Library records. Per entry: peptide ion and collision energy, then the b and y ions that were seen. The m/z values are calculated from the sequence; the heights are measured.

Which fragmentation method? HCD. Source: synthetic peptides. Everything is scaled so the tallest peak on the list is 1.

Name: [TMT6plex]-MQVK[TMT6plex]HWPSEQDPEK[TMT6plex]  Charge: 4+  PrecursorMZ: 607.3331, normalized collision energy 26
• 608.987/1.000 [b11^3]
• 602.371/0.600 [y3]
• 912.977/0.280 [b11^2]
• 634.871/0.270 [b6^2]
• 301.689/0.230 [y3^2]
• 541.831/0.200 [b5^2]
• 570.645/0.150 [b10^3]
• 717.398/0.130 [y4]
• 579.796/0.100 [y8^2]
• 855.464/0.090 [b10^2]
• 527.959/0.080 [b9^3]
• 423.583/0.070 [b6^3]
• 791.434/0.070 [b9^2]
• 376.276/0.060 [y1]
• 505.318/0.060 [y2]
• 845.457/0.050 [y5]
• 1158.584/0.050 [y8]
• 359.203/0.040 [y4^2]
• 672.835/0.040 [y9^2]
• 684.352/0.030 [b13^3]
• 726.913/0.030 [b8^2]
• 361.556/0.020 [b5^3]
• 455.934/0.020 [b7^3]
• 473.301/0.020 [b4^2]
• 484.944/0.020 [b8^3]
• 641.338/0.020 [b12^3]
• 423.232/0.010 [y5^2]
• 974.499/0.010 [y6]
• 1061.531/0.010 [y7]

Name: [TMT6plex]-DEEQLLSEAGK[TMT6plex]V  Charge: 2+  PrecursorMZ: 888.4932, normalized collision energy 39
• 345.197/1.000 [b1]
• 731.341/0.980 [b4]
• 603.282/0.710 [b3]
• 474.240/0.600 [b2]
• 844.425/0.560 [b5]
• 603.403/0.400 [y4]
• 532.366/0.370 [y3]
• 819.477/0.350 [y6]
• 957.509/0.300 [b6]
• 932.561/0.200 [y7]
• 475.344/0.190 [y2]
• 1044.541/0.120 [b7]
• 1173.584/0.110 [b8]
• 732.445/0.100 [y5]
• 829.954/0.090 [b11^2]
• 1045.646/0.090 [y8]
• 1244.621/0.050 [b9]
• 1301.642/0.030 [b10]
• 1302.747/0.030 [y10]
• 1431.789/0.020 [y11]

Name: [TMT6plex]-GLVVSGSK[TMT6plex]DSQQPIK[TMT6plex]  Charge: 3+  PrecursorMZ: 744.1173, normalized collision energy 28
• 651.395/1.000 [b9^2]
• 586.413/0.606 [y3]
• 822.970/0.424 [b12^2]
• 376.276/0.394 [y1]
• 499.344/0.242 [b3]
• 400.276/0.212 [b2]
• 758.940/0.212 [b11^2]
• 816.970/0.151 [y11^2]
• 866.504/0.151 [y12^2]
• 929.562/0.151 [y6]
• 598.413/0.136 [b4]
• 593.882/0.121 [b8^2]
• 694.911/0.106 [b10^2]
• 928.038/0.106 [b14^2]
• 287.192/0.091 [b1]
• 773.454/0.091 [y10^2]
• 916.038/0.091 [y13^2]
• 714.471/0.076 [y4]
• 701.427/0.045 [y8^2]
• 489.360/0.030 [y2]
• 972.580/0.030 [y14^2]
• 293.710/0.015 [y3^2]
• 842.530/0.015 [y5]
• 1044.589/0.015 [y7]

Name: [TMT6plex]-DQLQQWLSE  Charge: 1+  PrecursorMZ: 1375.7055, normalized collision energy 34
• 842.457/1.000 [b5]
• 714.398/0.850 [b4]
• 473.256/0.660 [b2]
• 586.340/0.590 [b3]
• 345.197/0.400 [b1]
• 1028.536/0.400 [b6]
• 1141.620/0.180 [b7]
• 1228.652/0.060 [b8]
• 235.092/0.010 [y2]

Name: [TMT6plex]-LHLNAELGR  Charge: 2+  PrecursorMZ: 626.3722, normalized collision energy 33
• 909.490/1.000 [y8]
• 343.254/0.700 [b1]
• 175.119/0.500 [y1]
• 345.224/0.420 [y3]
• 480.313/0.400 [b2]
• 907.520/0.390 [b6]
• 454.264/0.360 [b6^2]
• 772.431/0.310 [y7]
• 659.347/0.270 [y6]
• 455.249/0.260 [y8^2]
• 707.440/0.230 [b4]
• 593.397/0.210 [b3]
• 354.224/0.190 [b4^2]
• 510.806/0.140 [b7^2]

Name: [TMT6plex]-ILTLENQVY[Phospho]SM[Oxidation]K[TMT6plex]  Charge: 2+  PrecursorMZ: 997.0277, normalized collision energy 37
• 343.254/1.000 [b1]
• 456.338/0.640 [b2]
• 557.386/0.590 [b3]
• 376.276/0.510 [y1]
• 799.513/0.340 [b5]
• 670.470/0.280 [b4]
• 1041.614/0.220 [b7]
• 913.556/0.160 [b6]
• 1140.683/0.140 [b8]
• 610.343/0.080 [y3]
• 853.373/0.070 [y4]
• 1383.712/0.040 [b9]
• 952.441/0.030 [y5]
• 1194.543/0.030 [y7]
• 1470.744/0.020 [b10]
• 1650.801/0.010 [y11]

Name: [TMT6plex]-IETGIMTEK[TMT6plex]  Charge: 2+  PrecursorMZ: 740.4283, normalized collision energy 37
• 376.276/1.000 [y1]
• 343.254/0.330 [b1]
• 472.297/0.270 [b2]
• 630.366/0.230 [b4]
• 737.406/0.230 [y4]
• 606.366/0.210 [y3]
• 743.450/0.180 [b5]
• 1008.560/0.170 [y7]
• 907.512/0.150 [y6]
• 1104.581/0.150 [b8]
• 505.318/0.140 [y2]
• 1137.602/0.110 [y8]
• 874.491/0.100 [b6]
• 573.345/0.090 [b3]
• 975.538/0.070 [b7]

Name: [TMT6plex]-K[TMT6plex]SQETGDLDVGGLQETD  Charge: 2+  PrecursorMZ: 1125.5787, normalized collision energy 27
• 1008.536/1.000 [b15^2]
• 944.015/0.900 [b14^2]
• 716.888/0.890 [b9^2]
• 879.986/0.670 [b13^2]
• 823.443/0.650 [b12^2]
• 1059.060/0.470 [b16^2]
• 766.422/0.460 [b10^2]
• 1204.657/0.330 [b7]
• 1432.768/0.310 [b9]
• 794.933/0.240 [b11^2]
• 818.389/0.230 [y8]
• 719.321/0.180 [y7]
• 1531.837/0.170 [b10]
• 492.194/0.140 [y4]
• 587.428/0.130 [b1]
• 931.561/0.120 [b4]
• 1046.500/0.110 [y10]
• 1317.741/0.110 [b8]
• 1032.609/0.080 [b5]
• 235.092/0.060 [y2]
• 659.374/0.060 [b8^2]
• 1588.858/0.060 [b11]
• 1758.964/0.060 [b13]
• 802.519/0.050 [b3]
• 364.135/0.040 [y3]
• 933.416/0.040 [y9]
• 1645.880/0.040 [b12]
• 134.045/0.030 [y1]
• 605.278/0.030 [y5]
• 662.299/0.030 [y6]
• 674.460/0.030 [b2]
• 1089.630/0.030 [b6]
• 1319.596/0.020 [y13]
• 1218.548/0.010 [y12]

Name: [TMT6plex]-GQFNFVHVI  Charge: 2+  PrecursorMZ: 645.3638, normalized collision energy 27
• 530.282/1.000 [b7^2]
• 579.817/0.510 [b8^2]
• 922.498/0.280 [b6]
• 368.229/0.170 [y3]
• 823.430/0.090 [b5]
• 676.362/0.040 [b4]
• 231.170/0.020 [y2]
• 467.298/0.010 [y4]
• 1059.557/0.010 [b7]

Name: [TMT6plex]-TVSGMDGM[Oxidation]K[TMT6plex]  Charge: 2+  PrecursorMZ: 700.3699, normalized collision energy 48
• 331.218/1.000 [b1]
• 430.286/0.430 [b2]
• 376.276/0.420 [y1]
• 820.407/0.350 [b6]
• 574.340/0.290 [b4]
• 517.318/0.280 [b3]
• 705.380/0.130 [b5]
• 877.429/0.130 [b7]
• 580.333/0.020 [y3]

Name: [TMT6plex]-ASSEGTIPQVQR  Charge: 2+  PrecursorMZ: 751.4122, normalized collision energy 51
• 175.119/1.000 [y1]
• 661.335/0.940 [b5]
• 301.207/0.720 [b1]
• 604.314/0.610 [b4]
• 762.383/0.600 [b6]
• 388.239/0.470 [b2]
• 475.271/0.350 [b3]
• 627.357/0.270 [y5]
• 303.178/0.160 [y2]
• 402.246/0.110 [y3]
• 875.467/0.060 [b7]
• 898.510/0.060 [y8]
• 740.441/0.050 [y6]
• 530.305/0.020 [y4]

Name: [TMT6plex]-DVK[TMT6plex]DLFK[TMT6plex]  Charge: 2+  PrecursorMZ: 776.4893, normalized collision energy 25
• 604.394/1.000 [y6^2]
• 636.428/0.480 [y3]
• 916.550/0.480 [b4]
• 376.276/0.110 [y1]
• 1176.703/0.080 [b6]
• 345.197/0.070 [b1]
• 751.455/0.070 [y4]
• 458.779/0.060 [b4^2]
• 801.523/0.060 [b3]
• 523.344/0.050 [y2]
• 1029.635/0.050 [b5]
• 1207.781/0.050 [y6]
• 554.860/0.040 [y5^2]
• 1108.713/0.040 [y5]
• 444.266/0.030 [b2]
• 588.855/0.030 [b6^2]
• 515.321/0.020 [b5^2]